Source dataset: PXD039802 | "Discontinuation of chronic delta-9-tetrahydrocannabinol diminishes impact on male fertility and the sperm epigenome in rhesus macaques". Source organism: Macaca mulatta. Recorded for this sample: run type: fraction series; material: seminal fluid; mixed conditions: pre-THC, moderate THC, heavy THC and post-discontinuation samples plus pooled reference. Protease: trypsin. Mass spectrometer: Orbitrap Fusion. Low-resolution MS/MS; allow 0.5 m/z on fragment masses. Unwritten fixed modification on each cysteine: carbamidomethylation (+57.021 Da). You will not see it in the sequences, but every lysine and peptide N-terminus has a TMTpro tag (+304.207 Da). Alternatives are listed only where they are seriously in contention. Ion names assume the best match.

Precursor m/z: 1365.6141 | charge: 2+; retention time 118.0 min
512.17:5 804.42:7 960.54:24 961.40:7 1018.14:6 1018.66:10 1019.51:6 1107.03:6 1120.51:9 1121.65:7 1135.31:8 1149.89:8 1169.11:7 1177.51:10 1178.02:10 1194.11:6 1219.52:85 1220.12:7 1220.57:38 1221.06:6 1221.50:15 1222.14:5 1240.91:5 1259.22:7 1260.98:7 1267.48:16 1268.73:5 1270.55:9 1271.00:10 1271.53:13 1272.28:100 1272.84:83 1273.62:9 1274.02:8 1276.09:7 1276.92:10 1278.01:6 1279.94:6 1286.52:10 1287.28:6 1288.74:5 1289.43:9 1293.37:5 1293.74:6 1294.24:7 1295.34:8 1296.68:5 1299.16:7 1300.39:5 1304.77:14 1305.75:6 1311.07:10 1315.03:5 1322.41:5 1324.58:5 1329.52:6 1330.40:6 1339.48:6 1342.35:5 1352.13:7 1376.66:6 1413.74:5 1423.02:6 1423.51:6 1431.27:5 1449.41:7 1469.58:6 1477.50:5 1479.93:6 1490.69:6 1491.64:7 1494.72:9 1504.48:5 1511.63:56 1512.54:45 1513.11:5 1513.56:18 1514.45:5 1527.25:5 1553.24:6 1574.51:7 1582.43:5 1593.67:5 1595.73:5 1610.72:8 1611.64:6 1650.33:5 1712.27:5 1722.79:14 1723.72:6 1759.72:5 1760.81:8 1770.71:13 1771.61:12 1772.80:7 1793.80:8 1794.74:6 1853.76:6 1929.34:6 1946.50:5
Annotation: 1511.63 -> y12, 1610.72 -> y13 +V, 1770.71 -> y14 +C, 804.42 -> b5, 960.54 -> b7 +GV, 1120.51 -> b8 +C, 1219.52 -> b9 +V, 1722.79 -> b13, 1793.80 -> b14 +A, 1413.74 -> b11-NH3, 961.40 -> b7 iso1, 1121.65 -> b8 iso1, 1512.54 -> y12 iso1, 1611.64 -> y13 iso1, 1723.72 -> b13 iso1, 1771.61 -> y14 iso1, 1794.74 -> b14 iso1
Leading candidate: EQGGQGVCVPNYEATCWLWGD - fairly high
Mods: only the fixed ones
Monoisotopic mass: 2729.2175 Da
Precursor mass error: -1.4 ppm
Taxon: Macaca mulatta
Measured neutral mass: 2729.214 Da
Peptide ends: one end was not made by the enzyme
Residues whose order the peaks leave open: E1-Q5, G6-V7, P10-E13, T15-D21